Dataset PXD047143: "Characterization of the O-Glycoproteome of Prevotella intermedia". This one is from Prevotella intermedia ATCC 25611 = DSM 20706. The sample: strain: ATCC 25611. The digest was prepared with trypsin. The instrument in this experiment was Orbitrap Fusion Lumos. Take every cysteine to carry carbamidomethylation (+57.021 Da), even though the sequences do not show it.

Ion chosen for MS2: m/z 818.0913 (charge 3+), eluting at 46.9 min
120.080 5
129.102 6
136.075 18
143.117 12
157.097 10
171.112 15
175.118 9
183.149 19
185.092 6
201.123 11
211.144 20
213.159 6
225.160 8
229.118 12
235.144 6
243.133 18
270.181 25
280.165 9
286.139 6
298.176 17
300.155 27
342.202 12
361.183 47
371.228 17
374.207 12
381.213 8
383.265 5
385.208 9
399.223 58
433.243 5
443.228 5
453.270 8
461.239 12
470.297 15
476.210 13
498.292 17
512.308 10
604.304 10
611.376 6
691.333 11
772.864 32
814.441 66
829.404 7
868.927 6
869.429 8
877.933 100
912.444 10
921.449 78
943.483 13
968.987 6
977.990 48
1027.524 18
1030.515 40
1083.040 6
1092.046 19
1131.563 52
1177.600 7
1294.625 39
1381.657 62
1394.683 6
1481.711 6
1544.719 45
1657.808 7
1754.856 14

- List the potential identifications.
  VGIEVLSPIYSYTSEPIKN(deam)GER
Conf.: 99%

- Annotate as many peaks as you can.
  y1 175.118, y3 361.183, y4 476.210, y5 604.304, y7 814.441, y8 943.483, y9 1030.515, y10 1131.563, y11 1294.625, y12 1381.657, y12 2+ 691.333, y13 1544.719, y13 2+ 772.864, y14 1657.808, y14 2+ 829.404, y15 1754.856, y15 2+ 877.933, y16 2+ 921.449, y17 2+ 977.990, y18 2+ 1027.524, y19 2+ 1092.046, b2 157.097, b3 270.181, b4 399.223, b5 498.292, b6 611.376, y15-H2O 2+ 868.927, y16-H2O 2+ 912.444, y17-H2O 2+ 968.987, y19-H2O 2+ 1083.040, b4-H2O 381.213, a2 129.102, a4 371.228, a5 470.297, internal GI-CO 143.117, internal GI 171.112, internal PI-CO 183.149, internal SP 185.092, internal LS 201.123, internal PI 211.144, internal VL 213.159, internal EV 229.118, internal IE 243.133, internal LSP-H2O 280.165, internal LSP 298.176, internal GIE 300.155, internal IEV 342.202, internal PIY 374.207, internal SPIY 461.239, immonium Y 136.075, y15-H2O 2+ 13C 869.429

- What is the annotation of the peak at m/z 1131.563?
  The peak at m/z 1131.563 is y10: the last 10 residues (TSEPIKNGER), charge 1+.

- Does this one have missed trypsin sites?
  1: after K18.